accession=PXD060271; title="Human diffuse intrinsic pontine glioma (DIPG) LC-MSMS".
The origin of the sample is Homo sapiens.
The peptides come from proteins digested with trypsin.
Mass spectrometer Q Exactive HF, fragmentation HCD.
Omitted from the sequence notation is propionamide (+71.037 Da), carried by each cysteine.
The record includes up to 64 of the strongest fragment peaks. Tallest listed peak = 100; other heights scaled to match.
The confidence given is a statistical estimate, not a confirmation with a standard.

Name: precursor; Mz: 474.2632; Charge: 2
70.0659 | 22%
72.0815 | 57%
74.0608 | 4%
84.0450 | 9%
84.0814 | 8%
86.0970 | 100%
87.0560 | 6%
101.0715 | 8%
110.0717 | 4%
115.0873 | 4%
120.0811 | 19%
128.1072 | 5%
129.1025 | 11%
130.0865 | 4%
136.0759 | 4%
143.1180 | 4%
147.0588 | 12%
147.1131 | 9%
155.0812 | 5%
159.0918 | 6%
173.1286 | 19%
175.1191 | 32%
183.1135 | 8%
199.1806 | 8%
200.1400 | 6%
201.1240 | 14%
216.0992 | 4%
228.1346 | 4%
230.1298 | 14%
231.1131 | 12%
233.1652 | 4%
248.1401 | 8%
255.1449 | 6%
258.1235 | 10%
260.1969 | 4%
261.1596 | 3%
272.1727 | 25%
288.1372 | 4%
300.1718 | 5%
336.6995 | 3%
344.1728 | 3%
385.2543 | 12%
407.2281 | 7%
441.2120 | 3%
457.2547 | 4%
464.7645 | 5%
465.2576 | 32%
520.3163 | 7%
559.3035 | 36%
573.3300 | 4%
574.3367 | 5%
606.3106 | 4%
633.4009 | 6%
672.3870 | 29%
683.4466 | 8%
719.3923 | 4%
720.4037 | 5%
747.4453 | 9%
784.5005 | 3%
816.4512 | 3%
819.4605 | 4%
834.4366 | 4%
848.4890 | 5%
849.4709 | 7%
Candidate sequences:
1. QFLCIPR	99%
PTMs: only the fixed ones
Elemental formula: C43H70N12O10S
Theoretical neutral mass: 946.5059 Da
Matched intensity: 52%
Cleavages seen: 6 of 6
Organism: Homo sapiens
Observed mass: 946.512 Da
Order not fixed by the main ion series: none
Interpreted peaks:
imm(P) 70.0659
imm(Q-NH3) 84.0450
imm(L/I) 86.0970
a1 101.0715
imm(F) 120.0811
y1 175.1191
int FL-CO 233.1652
a2 248.1401
y2-NH3 255.1449
b2-H2O 258.1235
int FL 261.1596
y2 272.1727
int LC 288.1372
y5^2 336.6995
y3 385.2543
p-H2O^2 465.2576
y4 559.3035
y5 672.3870
y6 819.4605